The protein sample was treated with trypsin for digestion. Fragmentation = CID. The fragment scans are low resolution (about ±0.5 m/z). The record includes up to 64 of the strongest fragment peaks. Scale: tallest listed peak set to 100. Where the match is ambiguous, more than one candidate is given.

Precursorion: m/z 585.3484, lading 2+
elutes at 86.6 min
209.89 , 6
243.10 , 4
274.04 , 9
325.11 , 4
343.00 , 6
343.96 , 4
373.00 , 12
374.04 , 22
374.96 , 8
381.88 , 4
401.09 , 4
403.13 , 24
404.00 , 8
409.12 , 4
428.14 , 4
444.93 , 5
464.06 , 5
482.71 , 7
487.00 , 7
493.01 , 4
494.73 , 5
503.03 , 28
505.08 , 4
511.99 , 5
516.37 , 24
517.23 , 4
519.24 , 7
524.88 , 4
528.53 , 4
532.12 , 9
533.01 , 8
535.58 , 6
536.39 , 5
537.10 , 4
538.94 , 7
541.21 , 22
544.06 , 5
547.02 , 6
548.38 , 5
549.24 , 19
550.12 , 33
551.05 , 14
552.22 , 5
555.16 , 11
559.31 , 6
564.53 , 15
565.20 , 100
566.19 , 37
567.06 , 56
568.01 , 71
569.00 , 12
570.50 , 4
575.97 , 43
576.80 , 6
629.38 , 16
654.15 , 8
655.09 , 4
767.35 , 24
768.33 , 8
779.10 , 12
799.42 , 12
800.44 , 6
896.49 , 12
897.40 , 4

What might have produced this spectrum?
[Acetyl]-SIQGLLLEVR
Conf.: 0.99

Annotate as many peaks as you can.
y2 at 274.04, y3 at 403.13, y4 at 516.37, y5 at 629.38, y7 at 799.42, b2 at 243.10, b4 at 428.14, b5 at 541.21, b7 at 767.35, b8 at 896.49, precursor-H2O++ at 575.97, y3 isotope at 404.00, y4 isotope at 517.23, b7 isotope at 768.33, y7 isotope at 800.44, b8 isotope at 897.40

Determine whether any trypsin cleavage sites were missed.
There are none.

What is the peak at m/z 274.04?
The ion observed at m/z 274.04 is y2. It represents the last 2 residues (VR), charge 1+.

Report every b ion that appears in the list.
b2, b4, b5, b7 and b8.

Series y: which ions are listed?
y2, y3, y4, y5 and y7.